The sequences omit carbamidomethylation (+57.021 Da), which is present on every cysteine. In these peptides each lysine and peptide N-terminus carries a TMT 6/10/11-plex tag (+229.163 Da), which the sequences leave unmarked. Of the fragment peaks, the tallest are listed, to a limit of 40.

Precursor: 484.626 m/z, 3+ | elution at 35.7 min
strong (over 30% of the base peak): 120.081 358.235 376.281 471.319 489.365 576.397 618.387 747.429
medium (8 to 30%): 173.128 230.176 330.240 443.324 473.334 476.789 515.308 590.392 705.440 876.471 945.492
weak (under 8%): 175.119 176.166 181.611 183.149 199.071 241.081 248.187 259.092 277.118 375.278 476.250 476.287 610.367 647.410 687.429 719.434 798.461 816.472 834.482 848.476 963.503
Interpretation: QLFEESLK [99%]
Bonds covered: 7 of 7; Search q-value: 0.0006; Protein: Small ribosomal subunit protein bS1 (rpsA, P0AG69); Location: 7-14; Organism: Escherichia coli; Precursor neutral mass: 1450.856 Da; Order taken from the database: none
Peak assignments: 120.081 Imm-F, 330.240 a1, 358.235 b1, 376.281 y1, 443.324 a2, 471.319 b2, 489.365 y2, 576.397 y3, 590.392 a3, 618.387 b3, 687.429 y4-H2O, 705.440 y4, 719.434 a4, 747.429 b4, 816.472 y5-H2O, 834.482 y5, 848.476 a5, 876.471 b5, 945.492 b6-H2O, 963.503 b6

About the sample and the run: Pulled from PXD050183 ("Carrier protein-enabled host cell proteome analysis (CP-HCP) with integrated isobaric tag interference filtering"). Taxonomy: Escherichia coli. Sample conditions: strain: DH5-alpha; material: cell lysate digest; medium: LB broth. The peptides come from proteins digested with trypsin. Acquisition details: instrument Orbitrap Fusion, fragmentation HCD.